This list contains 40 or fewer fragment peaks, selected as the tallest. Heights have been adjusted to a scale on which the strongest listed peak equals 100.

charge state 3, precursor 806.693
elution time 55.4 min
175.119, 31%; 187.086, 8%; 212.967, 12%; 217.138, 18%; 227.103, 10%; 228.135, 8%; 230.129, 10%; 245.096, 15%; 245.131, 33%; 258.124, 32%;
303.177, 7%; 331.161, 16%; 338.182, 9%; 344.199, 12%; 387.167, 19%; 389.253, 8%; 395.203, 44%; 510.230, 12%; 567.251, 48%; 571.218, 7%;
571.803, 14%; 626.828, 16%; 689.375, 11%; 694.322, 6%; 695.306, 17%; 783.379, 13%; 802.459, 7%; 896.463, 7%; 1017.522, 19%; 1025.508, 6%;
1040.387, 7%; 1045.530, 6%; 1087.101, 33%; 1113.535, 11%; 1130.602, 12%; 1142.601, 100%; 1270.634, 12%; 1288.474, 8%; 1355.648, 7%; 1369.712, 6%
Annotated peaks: {"175.119": "y1+ +R", "338.182": "y2+ +Y", "395.203": "y3+ +G", "510.230": "y4+ +D", "567.251": "y5+ +G", "695.306": "y6+ +Q", "1040.387": "y9+ +GHC(+47.98)", "571.218": "y10++ +T", "1288.474": "y11+ +M(+15.99)", "389.253": "b3+ +KFL", "1017.522": "b9+", "1130.602": "b10+ +I"}
Likeliest peptide: KFLLDGDEVIM(+15.99)TGHC(+47.98)QGDGYR, probability 85%; something else, probability 15%
Mods: oxidation on M11 and trioxidation on C15 | Chemical formula: C101H156N28O37S2 | Matched intensity: 33% | Neutral mass: 2417.057 Da | Order not fixed by the main ion series: K1-L3, L4-V9, G13-C15

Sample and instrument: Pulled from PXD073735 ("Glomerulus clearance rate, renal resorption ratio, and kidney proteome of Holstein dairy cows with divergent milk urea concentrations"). Sampled organism(s): Bos taurus. The sample: strain: German Holstein; material: kidney cortex and medulla; medium: total mixed ration, 15% crude protein. Proteins were subjected to digestion with trypsin. These spectra were measured on Q Exactive HF.